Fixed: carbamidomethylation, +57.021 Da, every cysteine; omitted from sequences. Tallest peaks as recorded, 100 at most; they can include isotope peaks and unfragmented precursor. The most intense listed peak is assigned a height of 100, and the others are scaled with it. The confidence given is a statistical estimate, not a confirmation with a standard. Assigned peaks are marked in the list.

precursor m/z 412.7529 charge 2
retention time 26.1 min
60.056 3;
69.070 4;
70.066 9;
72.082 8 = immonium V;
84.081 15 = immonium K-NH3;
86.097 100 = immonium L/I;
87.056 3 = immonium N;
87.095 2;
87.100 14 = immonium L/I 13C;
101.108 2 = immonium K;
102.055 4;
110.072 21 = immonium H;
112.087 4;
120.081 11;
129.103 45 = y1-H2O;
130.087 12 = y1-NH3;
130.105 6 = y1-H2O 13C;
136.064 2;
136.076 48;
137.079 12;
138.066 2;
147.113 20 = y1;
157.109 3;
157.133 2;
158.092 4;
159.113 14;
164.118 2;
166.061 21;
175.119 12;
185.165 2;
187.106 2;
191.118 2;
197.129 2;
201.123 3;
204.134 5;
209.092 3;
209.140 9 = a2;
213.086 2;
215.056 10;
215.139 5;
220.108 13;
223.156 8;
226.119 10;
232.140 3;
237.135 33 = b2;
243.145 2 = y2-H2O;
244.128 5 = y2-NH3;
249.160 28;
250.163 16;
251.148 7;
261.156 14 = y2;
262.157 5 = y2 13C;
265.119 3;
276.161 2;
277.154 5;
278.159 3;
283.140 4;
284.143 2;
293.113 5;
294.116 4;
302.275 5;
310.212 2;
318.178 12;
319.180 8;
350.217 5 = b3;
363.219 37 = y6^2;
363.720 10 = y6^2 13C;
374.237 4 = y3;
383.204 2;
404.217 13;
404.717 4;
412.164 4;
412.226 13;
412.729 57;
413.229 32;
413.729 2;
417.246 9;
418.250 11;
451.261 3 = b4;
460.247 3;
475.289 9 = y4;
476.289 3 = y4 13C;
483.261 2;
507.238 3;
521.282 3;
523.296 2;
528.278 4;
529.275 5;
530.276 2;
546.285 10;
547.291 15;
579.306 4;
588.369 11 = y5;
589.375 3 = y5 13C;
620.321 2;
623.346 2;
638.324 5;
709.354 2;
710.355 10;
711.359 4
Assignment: VHITLNK
Confidence in the match: 99%
Other contenders: nothing close
Precursor error: -0.4 ppm
Matched intensity: 41%
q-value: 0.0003
Measured neutral mass: 823.491 Da
Stretches of unproven order: none

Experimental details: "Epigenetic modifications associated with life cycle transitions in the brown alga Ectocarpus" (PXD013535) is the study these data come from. The sample derives from Ectocarpus siliculosus. Sample details: strain: Ec32; material: histones from isolated nuclei; extract: acid-extracted histones, SDS-PAGE gel band, protease digest. The peptides come from proteins digested with trypsin. Spectra from Q Exactive HF-X, fragmentation method HCD.